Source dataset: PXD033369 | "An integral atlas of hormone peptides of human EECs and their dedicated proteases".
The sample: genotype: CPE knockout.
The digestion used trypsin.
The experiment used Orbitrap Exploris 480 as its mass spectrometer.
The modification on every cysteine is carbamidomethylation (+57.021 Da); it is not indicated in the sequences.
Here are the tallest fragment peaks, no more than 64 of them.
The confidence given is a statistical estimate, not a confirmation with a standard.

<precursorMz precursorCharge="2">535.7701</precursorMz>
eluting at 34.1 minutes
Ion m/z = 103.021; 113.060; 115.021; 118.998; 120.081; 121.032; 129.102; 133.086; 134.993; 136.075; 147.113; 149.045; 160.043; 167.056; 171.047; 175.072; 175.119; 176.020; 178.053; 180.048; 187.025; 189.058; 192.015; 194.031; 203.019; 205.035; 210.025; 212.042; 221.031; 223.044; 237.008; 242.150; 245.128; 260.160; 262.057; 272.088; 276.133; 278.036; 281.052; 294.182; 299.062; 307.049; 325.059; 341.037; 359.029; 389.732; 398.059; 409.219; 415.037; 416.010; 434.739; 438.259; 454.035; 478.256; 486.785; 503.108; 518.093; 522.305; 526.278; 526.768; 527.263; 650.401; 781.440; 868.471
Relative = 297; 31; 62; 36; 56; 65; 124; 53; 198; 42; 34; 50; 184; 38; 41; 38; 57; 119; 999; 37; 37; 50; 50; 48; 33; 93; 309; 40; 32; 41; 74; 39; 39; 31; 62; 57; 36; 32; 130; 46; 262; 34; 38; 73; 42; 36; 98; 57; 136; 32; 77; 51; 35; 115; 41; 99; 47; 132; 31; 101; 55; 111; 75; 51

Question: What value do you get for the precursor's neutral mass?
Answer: 1069.526 Da, where the mass equals 2 times (m/z − 1.00728).

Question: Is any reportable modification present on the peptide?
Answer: No, none to report.

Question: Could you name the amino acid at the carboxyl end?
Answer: R, that is, arginine.

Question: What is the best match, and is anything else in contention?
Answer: DSSMKLSFR
Probability correct: 99%
Not ruled out: none

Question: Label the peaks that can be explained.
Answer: {"120.08": "Imm-F", "175.07": "a2", "175.12": "y1", "272.09": "b3-18", "409.22": "y3", "434.74": "y7^2+", "478.26": "y8^2+", "522.31": "y4", "526.77": "prec-18^2+", "650.40": "y5", "781.44": "y6", "868.47": "y7"}

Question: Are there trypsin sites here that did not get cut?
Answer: 1 missed, following K5.

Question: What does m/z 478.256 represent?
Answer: mz=478.256; ion=y8^2+; description=the last 8 residues (SSMKLSFR), charge 2+

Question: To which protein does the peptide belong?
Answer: Chromogranin-A (CHGA, P10645), residues 369 to 377.